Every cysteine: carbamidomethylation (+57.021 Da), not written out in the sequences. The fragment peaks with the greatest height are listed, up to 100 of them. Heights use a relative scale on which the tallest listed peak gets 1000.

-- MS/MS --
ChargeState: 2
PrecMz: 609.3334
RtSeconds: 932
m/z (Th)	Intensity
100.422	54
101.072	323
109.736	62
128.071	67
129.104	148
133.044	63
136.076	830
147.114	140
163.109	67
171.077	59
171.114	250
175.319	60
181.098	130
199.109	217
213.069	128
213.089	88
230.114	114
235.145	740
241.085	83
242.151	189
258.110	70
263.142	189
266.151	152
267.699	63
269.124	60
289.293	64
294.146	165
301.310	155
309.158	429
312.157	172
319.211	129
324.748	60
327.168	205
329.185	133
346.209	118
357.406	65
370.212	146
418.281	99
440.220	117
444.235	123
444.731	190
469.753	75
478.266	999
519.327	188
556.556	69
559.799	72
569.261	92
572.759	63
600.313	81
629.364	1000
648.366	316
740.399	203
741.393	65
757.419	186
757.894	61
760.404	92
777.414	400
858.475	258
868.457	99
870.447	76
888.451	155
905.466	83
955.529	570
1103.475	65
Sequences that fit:
  VYPTQPSVAQK: 0.99
Formula: C55H88N14O17
Precursor error: +5.8 ppm
Peptide ends: one end was not made by the enzyme
Stretches of unproven order: P6-V8, A9-Q10
Fragment ions: 629.364 = y6, 478.266 = y9++, 136.076 = Imm-Y, 235.145 = a2, 955.529 = y9, 309.158 = internal PTQ-H2O, 101.072 = Imm-Q, 858.475 = y8, 171.114 = internal VA, 199.109 = internal PT, 327.168 = internal PTQ, 740.399 = y7-NH3, 263.142 = b2, 757.419 = y7, 129.104 = y1-H2O, 370.212 = y7-H2O++, 147.114 = y1, 329.185 = y3-NH3, 181.098 = internal PT-H2O, 346.209 = y3, 230.114 = internal TQ, 469.753 = y9-NH3++, 559.799 = y10++

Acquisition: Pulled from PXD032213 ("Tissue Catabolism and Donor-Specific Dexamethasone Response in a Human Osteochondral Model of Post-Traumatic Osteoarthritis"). Taxonomy: Homo sapiens. The sample: material: explant culture medium; clinical group: normal (Collins grade 0-1); treatment: no treatment; time: pooled medium days 3-21; medium: low-glucose phenol red-free DMEM. The protease here was trypsin. The measurements used Q Exactive HF-X as the mass spectrometer and HCD for fragmentation.